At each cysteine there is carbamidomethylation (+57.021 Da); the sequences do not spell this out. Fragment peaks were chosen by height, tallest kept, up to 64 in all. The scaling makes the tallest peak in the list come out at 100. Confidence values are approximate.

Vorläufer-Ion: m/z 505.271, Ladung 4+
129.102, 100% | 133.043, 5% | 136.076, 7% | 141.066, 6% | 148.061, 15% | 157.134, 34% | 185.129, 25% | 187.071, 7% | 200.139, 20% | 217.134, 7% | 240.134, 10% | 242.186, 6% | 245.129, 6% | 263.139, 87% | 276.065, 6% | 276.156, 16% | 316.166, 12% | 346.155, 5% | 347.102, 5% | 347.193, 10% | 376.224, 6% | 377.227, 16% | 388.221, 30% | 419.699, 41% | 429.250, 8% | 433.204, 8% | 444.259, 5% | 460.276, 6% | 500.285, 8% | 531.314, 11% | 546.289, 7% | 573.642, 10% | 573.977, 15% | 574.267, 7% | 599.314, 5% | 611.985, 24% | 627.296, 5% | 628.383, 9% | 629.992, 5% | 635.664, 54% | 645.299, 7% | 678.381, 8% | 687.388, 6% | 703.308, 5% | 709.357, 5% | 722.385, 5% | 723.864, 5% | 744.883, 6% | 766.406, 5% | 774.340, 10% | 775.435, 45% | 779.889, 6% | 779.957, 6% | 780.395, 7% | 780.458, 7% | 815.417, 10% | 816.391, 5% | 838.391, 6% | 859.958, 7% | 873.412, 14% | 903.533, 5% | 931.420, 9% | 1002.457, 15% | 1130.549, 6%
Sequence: IADCGKIEVEKPFAIAKE
Reliability: 0.99
Explained intensity: 44%; Backbone bonds with an ion: 12 of 17; Protein match: Peptidyl-prolyl cis-trans isomerase B (PPIB, P23284); Protein positions: 199-216; Species: Homo sapiens; Measured neutral mass: 2017.055 Da
Matched peaks: 635.664 -> y17 3+; 775.435 -> y7; 157.134 -> a2; 388.221 -> y7 2+; 185.129 -> b2; 611.985 -> y16 3+; 276.156 -> y2; 148.061 -> y1; 573.977 -> y15 3+ M+1; 316.166 -> internal-PFA; 531.314 -> y5; 573.642 -> y15 3+; 347.193 -> y3; 628.383 -> internal-PFAIAK; 678.381 -> y6; 429.250 -> internal-PFAI; 500.285 -> internal-PFAIA; 645.299 -> b6; 859.958 -> y15 2+; 687.388 -> y12 2+; 460.276 -> y4; 444.259 -> internal-KPFA; 346.155 -> internal-CGK; 347.102 -> internal-ADC; 133.043 -> imm C(cam); 627.296 -> b6-H2O; 903.533 -> y8

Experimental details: The specimen is from Homo sapiens. Experimental condition: clinical group: histologically normal; time: fetal; material: liver; extract: basic reversed-phase peptide fractionation; method: basic reversed-phase fractionation, LTQ Orbitrap Elite; fraction: 13. Precursor fragmentation: HCD.